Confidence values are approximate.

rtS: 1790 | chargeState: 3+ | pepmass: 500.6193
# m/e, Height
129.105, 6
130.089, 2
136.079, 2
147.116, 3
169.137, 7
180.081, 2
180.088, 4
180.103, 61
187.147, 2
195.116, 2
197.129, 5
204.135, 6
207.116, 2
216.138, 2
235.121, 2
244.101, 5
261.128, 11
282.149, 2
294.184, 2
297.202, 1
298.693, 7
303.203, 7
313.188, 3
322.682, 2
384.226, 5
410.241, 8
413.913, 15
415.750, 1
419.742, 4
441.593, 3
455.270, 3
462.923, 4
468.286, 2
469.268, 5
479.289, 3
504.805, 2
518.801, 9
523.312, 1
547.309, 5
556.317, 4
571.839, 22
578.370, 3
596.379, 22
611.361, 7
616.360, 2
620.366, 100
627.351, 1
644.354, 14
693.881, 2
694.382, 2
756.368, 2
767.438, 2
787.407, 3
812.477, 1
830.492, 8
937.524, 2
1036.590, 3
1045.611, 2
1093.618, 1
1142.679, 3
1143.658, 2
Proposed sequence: IM(+15.99)PPSKPHPPVVGK (99%)
Chemical formula: C69H114N18O17S
Calculated monoisotopic mass: 1498.8330 Da
Precursor error: +2.0 ppm
Explained intensity: 61%
Labelled peaks:
m/z 204.135: y2
m/z 303.203: y3
m/z 596.379: y6
m/z 298.693: y6(2+)
m/z 830.492: y8
m/z 415.750: y8(2+)
m/z 1045.611: y10
m/z 523.312: y10(2+)
m/z 1142.679: y11
m/z 571.839: y11(2+)
m/z 620.366: y12(2+)
m/z 413.913: y12(3+)
m/z 693.881: y13(2+)
m/z 462.923: y13(3+)
m/z 261.128: b2
m/z 611.361: y12-18(2+)
m/z 197.129: b2-64
m/z 294.184: b3-64
m/z 937.524: b9-64
m/z 479.289: prec-64(3+)
m/z 235.121: int PH
m/z 313.188: int PSK
m/z 410.241: int PPSK
m/z 644.354: int PPSKPH
m/z 694.382: y13(2+) 13C

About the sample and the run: The sample analysed here came from Homo sapiens. Protein cleavage by trypsin. The spectra were recorded with HCD fragmentation.